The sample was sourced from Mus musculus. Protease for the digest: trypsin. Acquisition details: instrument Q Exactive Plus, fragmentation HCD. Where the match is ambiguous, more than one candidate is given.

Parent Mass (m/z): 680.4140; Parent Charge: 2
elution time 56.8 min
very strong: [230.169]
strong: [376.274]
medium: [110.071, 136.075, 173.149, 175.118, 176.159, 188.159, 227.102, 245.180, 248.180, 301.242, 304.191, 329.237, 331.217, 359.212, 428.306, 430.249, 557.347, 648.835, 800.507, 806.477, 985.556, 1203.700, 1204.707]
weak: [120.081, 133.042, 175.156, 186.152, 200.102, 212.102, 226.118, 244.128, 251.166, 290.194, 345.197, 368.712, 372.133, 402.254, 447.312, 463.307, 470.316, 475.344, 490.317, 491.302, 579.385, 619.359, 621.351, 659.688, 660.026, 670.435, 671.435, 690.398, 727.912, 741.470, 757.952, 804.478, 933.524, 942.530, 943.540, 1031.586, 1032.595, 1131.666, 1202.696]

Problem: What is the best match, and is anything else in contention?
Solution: (tmt)-VVELAQDK(tmt)
Confidence: 99%

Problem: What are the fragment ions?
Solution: y1+ = 376.27, y2+ = 491.30, y3+ = 619.36, y4+ = 690.40, y7+ = 1031.59, b1+ = 329.24, b2+ = 428.31, b3+ = 557.35, b4+ = 670.44, b5+ = 741.47, a1+ = 301.24, whole tag = 230.17

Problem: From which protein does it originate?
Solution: Ras and Rab interactor 3 (Rin3, P59729), residues 602 to 609.

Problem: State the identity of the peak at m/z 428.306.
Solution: The ion at m/z 428.306 is b2+, corresponding to the first 2 residues (VV), charge 1+.

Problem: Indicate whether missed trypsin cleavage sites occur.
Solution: Zero.